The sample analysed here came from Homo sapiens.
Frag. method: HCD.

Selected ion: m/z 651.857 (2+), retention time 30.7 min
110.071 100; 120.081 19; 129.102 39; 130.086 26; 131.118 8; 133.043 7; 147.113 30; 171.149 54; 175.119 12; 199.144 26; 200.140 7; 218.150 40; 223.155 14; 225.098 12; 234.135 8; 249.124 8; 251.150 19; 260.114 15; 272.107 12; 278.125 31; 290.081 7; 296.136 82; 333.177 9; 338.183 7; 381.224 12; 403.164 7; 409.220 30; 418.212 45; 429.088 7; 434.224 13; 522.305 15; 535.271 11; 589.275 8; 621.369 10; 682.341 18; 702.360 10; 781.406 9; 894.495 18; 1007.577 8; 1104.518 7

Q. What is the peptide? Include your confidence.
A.
#1 ASHLLVFTTDAK, secure

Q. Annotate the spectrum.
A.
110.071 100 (Imm-H); 120.081 19 (Imm-F); 129.102 39 (y1-H2O+); 130.086 26 (y1-NH3+); 131.118 8 (none); 133.043 7 (none); 147.113 30 (y1+); 171.149 54 (none); 175.119 12 (none); 199.144 26 (none); 200.140 7 (y2-H2O+); 218.150 40 (y2+); 223.155 14 (int. HL-CO); 225.098 12 (int. SH); 234.135 8 (none); 249.124 8 (int. FT); 251.150 19 (int. HL); 260.114 15 (none); 272.107 12 (none); 278.125 31 (b3-H2O+); 290.081 7 (none); 296.136 82 (b3+); 333.177 9 (y3+); 338.183 7 (int. SHL); 381.224 12 (a4+); 403.164 7 (none); 409.220 30 (b4+); 418.212 45 (none); 429.088 7 (none); 434.224 13 (y4+); 522.305 15 (b5+); 535.271 11 (y5+); 589.275 8 (none); 621.369 10 (b6+); 682.341 18 (y6+); 702.360 10 (none); 781.406 9 (y7+); 894.495 18 (y8+); 1007.577 8 (y9+); 1104.518 7 (none)